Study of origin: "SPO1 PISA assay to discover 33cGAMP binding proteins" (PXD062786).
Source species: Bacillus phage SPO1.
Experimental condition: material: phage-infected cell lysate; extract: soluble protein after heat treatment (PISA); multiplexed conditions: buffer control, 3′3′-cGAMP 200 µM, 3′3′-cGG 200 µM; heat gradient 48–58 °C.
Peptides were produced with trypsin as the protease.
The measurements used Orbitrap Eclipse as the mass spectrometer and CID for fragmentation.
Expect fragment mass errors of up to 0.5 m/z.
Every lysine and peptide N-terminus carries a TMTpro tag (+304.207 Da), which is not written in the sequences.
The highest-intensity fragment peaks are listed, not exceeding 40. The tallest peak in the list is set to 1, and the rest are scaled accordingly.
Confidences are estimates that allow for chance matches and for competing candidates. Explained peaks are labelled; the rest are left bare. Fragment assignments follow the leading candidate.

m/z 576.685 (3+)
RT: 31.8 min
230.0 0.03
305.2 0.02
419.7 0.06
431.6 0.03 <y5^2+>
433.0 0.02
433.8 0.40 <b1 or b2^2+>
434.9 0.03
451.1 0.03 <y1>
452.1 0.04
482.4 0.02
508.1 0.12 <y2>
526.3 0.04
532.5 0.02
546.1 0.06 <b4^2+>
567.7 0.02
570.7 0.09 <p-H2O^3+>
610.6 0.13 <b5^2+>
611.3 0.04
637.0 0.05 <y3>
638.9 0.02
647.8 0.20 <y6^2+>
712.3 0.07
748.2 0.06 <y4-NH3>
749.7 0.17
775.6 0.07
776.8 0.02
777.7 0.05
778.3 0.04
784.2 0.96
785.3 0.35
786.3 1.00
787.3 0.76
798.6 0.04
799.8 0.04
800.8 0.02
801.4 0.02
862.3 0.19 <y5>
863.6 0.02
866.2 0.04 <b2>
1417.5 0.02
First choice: EKPQEGK
Est. probability: 0.99
Could also be: none found
Modifications: only the fixed ones; Chemical formula: C58[13C]21H133N13[15N]6O22; Intensity explained: 26%; Bonds covered: 5 of 6; Residues the ladder does not order: P3-Q4